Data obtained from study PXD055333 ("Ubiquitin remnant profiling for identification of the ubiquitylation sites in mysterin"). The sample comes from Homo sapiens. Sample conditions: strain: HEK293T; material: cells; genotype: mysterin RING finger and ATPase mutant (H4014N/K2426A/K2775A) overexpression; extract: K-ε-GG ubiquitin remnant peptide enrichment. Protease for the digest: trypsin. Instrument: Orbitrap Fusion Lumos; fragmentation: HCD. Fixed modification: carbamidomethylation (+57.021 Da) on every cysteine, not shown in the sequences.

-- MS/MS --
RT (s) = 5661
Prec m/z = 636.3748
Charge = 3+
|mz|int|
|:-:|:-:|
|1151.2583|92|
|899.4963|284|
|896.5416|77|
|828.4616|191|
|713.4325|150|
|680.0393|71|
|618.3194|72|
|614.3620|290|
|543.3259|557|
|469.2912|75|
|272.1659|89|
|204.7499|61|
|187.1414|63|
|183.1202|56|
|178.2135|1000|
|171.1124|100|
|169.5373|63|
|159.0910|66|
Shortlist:
1. GIQGLAK(gg)LIADVAPSAIR (high)
PTMs: a diglycine remnant of ubiquitin on K7 | Share of listed intensity explained: 49% | Bonds covered: 6 of 17 | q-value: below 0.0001 | Taxon: Homo sapiens
Peak annotations: 171.1124 -> b2, 272.1659 -> y5++, 543.3259 -> y5, 614.3620 -> y6, 713.4325 -> y7, 828.4616 -> y8, 899.4963 -> y9